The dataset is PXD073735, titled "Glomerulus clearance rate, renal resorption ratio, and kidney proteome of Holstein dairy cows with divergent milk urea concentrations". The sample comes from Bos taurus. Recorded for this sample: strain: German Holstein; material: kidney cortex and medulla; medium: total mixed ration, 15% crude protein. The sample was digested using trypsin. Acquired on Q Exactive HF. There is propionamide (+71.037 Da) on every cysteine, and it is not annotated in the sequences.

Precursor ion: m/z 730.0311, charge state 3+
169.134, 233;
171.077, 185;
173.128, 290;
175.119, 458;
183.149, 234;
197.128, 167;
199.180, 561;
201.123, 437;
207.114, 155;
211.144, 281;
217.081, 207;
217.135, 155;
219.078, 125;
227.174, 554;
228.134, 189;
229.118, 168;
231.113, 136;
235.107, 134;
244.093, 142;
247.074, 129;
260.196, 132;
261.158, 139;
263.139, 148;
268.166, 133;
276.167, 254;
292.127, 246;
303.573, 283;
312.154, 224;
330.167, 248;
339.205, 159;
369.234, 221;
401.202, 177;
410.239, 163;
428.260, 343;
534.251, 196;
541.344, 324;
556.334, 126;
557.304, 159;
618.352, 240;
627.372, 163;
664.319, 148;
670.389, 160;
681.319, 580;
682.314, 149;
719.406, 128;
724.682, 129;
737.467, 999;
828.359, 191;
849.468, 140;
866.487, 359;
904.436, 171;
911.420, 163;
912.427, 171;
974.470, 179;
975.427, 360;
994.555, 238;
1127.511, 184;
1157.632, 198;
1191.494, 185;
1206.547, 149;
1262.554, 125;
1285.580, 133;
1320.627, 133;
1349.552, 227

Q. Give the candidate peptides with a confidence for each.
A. LLISEIAVSASEFM(+15.99)FEETR (99%)

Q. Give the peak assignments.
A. 175.119 y1, 199.180 a2, 227.174 b2, 276.167 y2, 312.154 int ISE-H2O, 330.167 int ISE, 401.202 int SEIA, 534.251 y4, 556.334 b5, 681.319 y5, 828.359 y6, 911.420 y7-CH4SO, 912.427 y7-CH4SO iso1, 975.427 y7, 1191.494 y9, 1262.554 y10, 1349.552 y11

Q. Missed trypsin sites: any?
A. Zero missed sites.

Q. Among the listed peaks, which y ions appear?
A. y1, y2, y4, y5, y6, y7, y9, y10 and y11.

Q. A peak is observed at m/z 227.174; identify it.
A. m/z 227.174 represents b2, namely the first 2 residues (LL), charge 1+.

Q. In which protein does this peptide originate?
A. Long-chain specific acyl-CoA dehydrogenase, mitochondrial (ACADL, A0AAA9U0U6), residues 296 to 314.